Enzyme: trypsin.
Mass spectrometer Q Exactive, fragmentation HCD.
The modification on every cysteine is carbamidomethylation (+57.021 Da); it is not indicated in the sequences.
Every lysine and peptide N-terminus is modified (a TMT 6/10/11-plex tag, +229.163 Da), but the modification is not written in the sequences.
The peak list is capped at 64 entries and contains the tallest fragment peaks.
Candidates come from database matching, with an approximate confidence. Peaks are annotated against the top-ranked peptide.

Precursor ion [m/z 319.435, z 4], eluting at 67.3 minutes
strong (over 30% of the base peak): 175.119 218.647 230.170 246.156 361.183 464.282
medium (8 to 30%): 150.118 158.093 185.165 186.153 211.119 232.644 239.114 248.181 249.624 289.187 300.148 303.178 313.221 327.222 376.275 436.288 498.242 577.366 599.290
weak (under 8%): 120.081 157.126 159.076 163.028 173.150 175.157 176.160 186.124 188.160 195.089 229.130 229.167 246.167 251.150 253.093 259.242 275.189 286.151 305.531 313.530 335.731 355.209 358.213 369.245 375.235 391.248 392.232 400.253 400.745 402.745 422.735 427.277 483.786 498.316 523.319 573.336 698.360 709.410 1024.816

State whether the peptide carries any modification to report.
No.

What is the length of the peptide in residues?
A total of 9 residues.

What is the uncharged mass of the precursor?
That works out to 1273.711 Da: (m/z − 1.00728) × 4.

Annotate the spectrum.
175.119 [y1], 246.156 [y2], 361.183 [y3], 498.242 [y4], 249.624 [y4++], 599.290 [y5], 300.148 [y5++], 698.360 [y6], 327.222 [b1], 464.282 [b2], 232.644 [b2++], 577.366 [b3], 289.187 [b3++], 158.093 [y1-NH3], 229.130 [y2-NH3], 436.288 [a2], 211.119 [int. TH-CO], 239.114 [int. TH], 251.150 [int. HL], 253.093 [int. HD], 230.170 [intact tag]

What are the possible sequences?
PHLVTHDAR
P(correct): 99%

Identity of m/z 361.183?
Peak at m/z 361.183, assigned y3: the last 3 residues (DAR), charge 1+.

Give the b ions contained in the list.
b1, b2 and b3.